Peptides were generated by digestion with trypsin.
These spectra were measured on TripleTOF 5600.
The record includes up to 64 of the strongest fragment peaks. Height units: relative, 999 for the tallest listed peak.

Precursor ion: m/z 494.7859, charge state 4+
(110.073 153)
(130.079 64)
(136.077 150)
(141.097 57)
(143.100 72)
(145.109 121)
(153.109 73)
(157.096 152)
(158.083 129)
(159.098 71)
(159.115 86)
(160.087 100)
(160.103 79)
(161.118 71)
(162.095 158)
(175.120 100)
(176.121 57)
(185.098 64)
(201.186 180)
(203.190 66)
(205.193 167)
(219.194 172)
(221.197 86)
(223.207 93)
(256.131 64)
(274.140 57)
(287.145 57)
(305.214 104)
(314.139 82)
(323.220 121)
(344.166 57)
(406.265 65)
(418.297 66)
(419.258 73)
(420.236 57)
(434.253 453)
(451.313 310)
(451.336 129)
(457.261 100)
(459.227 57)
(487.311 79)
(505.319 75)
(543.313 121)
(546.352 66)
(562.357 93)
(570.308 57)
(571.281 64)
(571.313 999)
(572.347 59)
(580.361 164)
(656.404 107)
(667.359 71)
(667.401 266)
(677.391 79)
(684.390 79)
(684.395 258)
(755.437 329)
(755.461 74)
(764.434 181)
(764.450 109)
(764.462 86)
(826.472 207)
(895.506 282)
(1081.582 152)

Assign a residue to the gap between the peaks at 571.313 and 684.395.
The gap comes to 113.082. The residue that fits is leucine or isoleucine (L/I), residue mass 113.084.

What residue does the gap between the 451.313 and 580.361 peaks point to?
Subtraction gives 129.048, which matches the residue mass of glutamate (E) (129.043).

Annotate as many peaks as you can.
y1 451.313; y2 580.361; y3 667.401; y4 764.450; b1 434.253; b2 571.313; b3 684.395; b4 755.437; b5 826.472; b6++ 457.261; y2-H2O 562.357; b6-H2O 895.506; b8-H2O 1081.582; a1 406.265; a2 543.313; a3 656.404; int(SVS-H2O) 256.131; int(SVS) 274.140; immonium H 110.073; tag ion 305.214

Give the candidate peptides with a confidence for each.
[iTRAQ8plex]-EHIAASVSIPSEK[iTRAQ8plex], 99%

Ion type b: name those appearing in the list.
b1, b2, b3, b4, b5 and b6.

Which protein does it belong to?
Large proline-rich protein BAG6 (BAG6, A0ABI7ZFA7), residues 46 to 58.

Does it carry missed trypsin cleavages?
None.